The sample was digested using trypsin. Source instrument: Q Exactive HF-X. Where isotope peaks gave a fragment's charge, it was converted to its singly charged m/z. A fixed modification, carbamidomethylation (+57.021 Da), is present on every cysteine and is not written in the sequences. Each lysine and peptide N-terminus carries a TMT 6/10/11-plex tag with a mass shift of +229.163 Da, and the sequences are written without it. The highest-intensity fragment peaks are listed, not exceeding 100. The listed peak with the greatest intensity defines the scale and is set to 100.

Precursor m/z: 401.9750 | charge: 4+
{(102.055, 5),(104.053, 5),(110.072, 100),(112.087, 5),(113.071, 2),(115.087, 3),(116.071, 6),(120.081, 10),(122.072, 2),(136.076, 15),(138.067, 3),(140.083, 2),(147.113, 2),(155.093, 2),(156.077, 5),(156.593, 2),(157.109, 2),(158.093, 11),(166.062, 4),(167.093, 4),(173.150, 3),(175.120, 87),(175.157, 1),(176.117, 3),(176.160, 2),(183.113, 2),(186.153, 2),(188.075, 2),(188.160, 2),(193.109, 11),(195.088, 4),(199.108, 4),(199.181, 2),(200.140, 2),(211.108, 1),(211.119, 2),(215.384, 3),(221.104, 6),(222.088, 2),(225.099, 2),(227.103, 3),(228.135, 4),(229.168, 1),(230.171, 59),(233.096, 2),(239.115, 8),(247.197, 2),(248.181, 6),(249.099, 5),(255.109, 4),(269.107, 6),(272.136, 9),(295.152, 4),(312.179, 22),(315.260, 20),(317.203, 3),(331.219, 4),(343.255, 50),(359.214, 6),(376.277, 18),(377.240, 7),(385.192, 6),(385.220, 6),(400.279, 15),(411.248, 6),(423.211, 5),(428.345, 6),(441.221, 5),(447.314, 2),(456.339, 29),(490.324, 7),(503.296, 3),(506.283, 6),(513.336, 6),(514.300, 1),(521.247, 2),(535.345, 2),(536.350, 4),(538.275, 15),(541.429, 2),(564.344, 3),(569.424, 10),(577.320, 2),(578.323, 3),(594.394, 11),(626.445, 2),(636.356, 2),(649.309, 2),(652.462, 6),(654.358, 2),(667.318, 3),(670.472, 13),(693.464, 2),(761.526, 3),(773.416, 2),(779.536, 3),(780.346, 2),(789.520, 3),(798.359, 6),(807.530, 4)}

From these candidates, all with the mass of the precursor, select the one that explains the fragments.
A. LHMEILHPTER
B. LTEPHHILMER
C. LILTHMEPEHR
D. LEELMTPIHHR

C

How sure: confident, 99%
Ion assignments: 175.120 [y1]; 312.179 [y2]; 156.593 [y2++]; 441.221 [y3]; 538.275 [y4]; 667.318 [y5]; 798.359 [y6]; 343.255 [b1]; 456.339 [b2]; 569.424 [b3]; 670.472 [b4]; 807.530 [b5]; 157.109 [y1-H2O]; 158.093 [y1-NH3]; 295.152 [y2-NH3]; 423.211 [y3-H2O]; 521.247 [y4-NH3]; 649.309 [y5-H2O]; 780.346 [y6-H2O]; 652.462 [b4-H2O]; 789.520 [b5-H2O]; 315.260 [a1]; 428.345 [a2]; 541.429 [a3]; 779.536 [a5]; 199.108 [int. EP-CO]; 211.119 [int. TH-CO]; 221.104 [int. TH-H2O]; 227.103 [int. EP]; 239.115 [int. TH]; 269.107 [int. HM]; 102.055 [E immonium]; 104.053 [M immonium]; 110.072 [H immonium]; 112.087 [R-NH3 immonium]; 230.171 [cleaved tag]